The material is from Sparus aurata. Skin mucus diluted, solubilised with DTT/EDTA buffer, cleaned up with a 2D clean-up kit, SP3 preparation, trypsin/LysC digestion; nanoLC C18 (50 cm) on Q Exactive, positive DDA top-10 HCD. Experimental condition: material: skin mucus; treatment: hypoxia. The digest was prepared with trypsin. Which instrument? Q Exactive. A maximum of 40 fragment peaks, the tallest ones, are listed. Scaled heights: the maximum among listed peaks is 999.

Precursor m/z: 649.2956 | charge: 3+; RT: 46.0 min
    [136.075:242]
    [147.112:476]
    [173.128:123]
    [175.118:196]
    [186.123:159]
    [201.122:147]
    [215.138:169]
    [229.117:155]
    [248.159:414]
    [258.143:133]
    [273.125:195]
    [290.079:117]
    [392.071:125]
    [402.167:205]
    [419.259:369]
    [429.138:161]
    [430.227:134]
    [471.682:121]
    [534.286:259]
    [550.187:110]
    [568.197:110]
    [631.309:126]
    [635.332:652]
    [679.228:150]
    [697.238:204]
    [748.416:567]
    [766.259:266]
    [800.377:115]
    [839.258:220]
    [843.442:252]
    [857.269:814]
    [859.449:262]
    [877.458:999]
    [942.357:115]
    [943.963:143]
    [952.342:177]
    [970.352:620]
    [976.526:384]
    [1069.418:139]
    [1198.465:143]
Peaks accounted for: y1 +K 147.112 | y4 +SGK 419.259 | y5 +D 534.286 | y6 +T 635.332 | y7 +L 748.416 | y8 +E 877.458 | y9 +V 976.526 | b5 568.197 | b6 +E 697.238 | b7 +C(+57.02) 857.269 | b7++ 429.138 | b8 +L 970.352 | b9 +V 1069.418 | b10 +E 1198.465 | y8-H2O 859.449 | y8-H2O++ 430.227 | b5-H2O 550.187 | b6-H2O 679.228 | b7-H2O 839.258 | b8-H2O 952.342 | a8 942.357 | internal GK 186.123 | internal VE-CO 201.122 | internal LT 215.138 | internal VE 229.117 | internal EC(+57.02) 290.079
Top candidate: EEHGDEC(+57.02)LVELTDSGKK
Est. probability: 99%
Theoretical neutral mass: 1944.8735 Da
Mass error: -4.4 ppm
Intensity explained: 75%
Protein: Myosin-9 (MYH9, A0A671YDP7)
Location: 51-67
Observed mass: 1944.865 Da